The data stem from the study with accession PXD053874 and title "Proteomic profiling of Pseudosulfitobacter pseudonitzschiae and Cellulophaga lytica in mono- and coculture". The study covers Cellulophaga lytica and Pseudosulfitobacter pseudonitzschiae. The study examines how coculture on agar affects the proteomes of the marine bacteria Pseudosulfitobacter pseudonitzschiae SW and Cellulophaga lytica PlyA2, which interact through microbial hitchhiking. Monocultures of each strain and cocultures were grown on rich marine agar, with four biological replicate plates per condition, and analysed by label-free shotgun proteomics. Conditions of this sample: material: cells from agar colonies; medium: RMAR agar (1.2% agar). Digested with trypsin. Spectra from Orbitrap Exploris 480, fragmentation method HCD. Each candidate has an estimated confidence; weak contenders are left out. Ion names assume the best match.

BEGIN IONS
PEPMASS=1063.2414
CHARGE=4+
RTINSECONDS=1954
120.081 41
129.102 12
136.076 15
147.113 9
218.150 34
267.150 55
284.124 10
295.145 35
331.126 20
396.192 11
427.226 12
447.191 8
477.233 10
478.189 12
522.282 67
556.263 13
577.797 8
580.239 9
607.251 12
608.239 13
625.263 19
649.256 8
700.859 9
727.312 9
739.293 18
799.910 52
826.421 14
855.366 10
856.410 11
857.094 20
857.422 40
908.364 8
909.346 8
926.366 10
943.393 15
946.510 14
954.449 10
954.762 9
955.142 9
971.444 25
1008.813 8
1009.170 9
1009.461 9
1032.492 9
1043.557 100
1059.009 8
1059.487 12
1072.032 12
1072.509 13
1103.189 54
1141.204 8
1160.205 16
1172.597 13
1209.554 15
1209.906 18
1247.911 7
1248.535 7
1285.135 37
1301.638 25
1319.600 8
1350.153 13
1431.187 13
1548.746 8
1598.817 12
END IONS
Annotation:
| m/z | ion |
|---|---|
| 147.113 | y1 |
| 218.150 | y2 |
| 477.233 | y5 |
| 946.510 | y9 |
| 1043.557 | y10 |
| 522.282 | y10++ |
| 1172.597 | y11 |
| 1301.638 | y12 |
| 700.859 | y13++ |
| 1598.817 | y15 |
| 799.910 | y15++ |
| 857.422 | y16++ |
| 1285.135 | y25++ |
| 857.094 | y25+++ |
| 1431.187 | y27++ |
| 954.449 | y27+++ |
| 1008.813 | y28+++ |
| 1032.492 | y29+++ |
| 1103.189 | y31+++ |
| 1141.204 | y32+++ |
| 1160.205 | y33+++ |
| 295.145 | b2 |
| 396.192 | b3 |
| 625.263 | b5 |
| 943.393 | b8 |
| 129.102 | y1-H2O |
| 577.797 | y11-H2O++ |
| 607.251 | b5-H2O |
| 608.239 | b5-NH3 |
| 926.366 | b8-NH3 |
| 267.150 | a2 |
| 284.124 | internal PDA |
| 331.126 | internal TND |
| 447.191 | internal PDAY |
| 556.263 | internal PTVEE |
| 739.293 | internal PDAYYE |
| 120.081 | imm F |
| 136.076 | imm Y |
Top candidate: FFTNDFGNPDAYYEP[+15.9949]NSKGGAVEDPTVEEPPMKISGDAK (very high, 98%)
Molecular formula: C188H273N45O66S; Theoretical neutral mass: 4248.9110 Da; Bonds covered: 20 of 38